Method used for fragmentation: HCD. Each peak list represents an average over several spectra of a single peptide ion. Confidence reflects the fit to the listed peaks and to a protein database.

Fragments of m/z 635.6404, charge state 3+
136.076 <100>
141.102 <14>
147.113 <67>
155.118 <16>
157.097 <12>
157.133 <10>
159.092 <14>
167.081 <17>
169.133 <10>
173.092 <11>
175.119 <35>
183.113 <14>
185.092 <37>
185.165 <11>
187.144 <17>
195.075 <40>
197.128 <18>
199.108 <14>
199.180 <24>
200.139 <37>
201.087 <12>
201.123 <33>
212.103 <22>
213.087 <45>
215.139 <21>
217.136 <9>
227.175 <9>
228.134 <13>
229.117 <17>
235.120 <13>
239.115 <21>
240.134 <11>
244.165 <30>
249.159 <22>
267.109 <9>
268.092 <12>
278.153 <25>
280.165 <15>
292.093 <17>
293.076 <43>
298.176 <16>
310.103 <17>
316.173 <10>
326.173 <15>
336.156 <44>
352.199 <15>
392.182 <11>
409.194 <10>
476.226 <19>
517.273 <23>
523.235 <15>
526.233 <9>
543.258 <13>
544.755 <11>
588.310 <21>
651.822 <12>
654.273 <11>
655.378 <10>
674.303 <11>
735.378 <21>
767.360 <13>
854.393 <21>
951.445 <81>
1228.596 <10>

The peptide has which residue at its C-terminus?
Lysine, written K.

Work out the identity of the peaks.
y1 147.11, y2 278.15, y3 409.19, y4 523.24, y5 654.27, y6 767.36, y7 854.39, y8 951.45, y8^2+ 476.23, y9^2+ 544.76, y11^2+ 651.82, b2 212.10, b2-NH3 195.08, b3-NH3 310.10, internal PSL-H2O 280.17, internal PSL 298.18, internal PDL 326.17, internal LTH 352.20, internal DLY 392.18, internal PSLMN 543.26, internal PSLMNM 674.30, Imm-Y 136.08

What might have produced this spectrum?
NPDLYLTHPSLMNMMK
Estimated confidence: 99%
Close rivals: -

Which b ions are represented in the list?
b2.

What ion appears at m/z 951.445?
The peak at m/z 951.445 is the ion y8, which here means the last 8 residues (PSLMNMMK), charge 1+.